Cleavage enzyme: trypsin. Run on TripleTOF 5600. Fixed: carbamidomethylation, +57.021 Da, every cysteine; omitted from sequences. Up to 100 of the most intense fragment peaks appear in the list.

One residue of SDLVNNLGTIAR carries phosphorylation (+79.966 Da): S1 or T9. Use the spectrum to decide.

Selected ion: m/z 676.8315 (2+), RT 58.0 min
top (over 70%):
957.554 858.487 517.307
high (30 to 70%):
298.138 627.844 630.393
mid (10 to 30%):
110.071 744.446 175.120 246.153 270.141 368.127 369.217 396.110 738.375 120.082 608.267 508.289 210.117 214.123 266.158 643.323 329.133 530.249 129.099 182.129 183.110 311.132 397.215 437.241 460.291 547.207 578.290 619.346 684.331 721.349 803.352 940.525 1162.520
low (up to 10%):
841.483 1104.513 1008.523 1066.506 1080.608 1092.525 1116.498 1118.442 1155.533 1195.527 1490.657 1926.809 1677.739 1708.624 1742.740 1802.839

The site is S1, that is, S(ph)DLVNNLGTIAR. y5 at 517.307, y8 at 858.487 and y9 at 957.554 can be explained by S1 but not by T9.

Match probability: 99%
Explained peaks: y1 (175.120); y2 (246.153); b3-98 (298.138); a3 (368.127); b3 (396.110); b4-98 (397.215); y4 (460.291); y5 (517.307); parent-98^2 (627.844); y6 (630.393); b7-98 (738.375); y7 (744.446); y8 (858.487); y9-17 (940.525); y9 (957.554)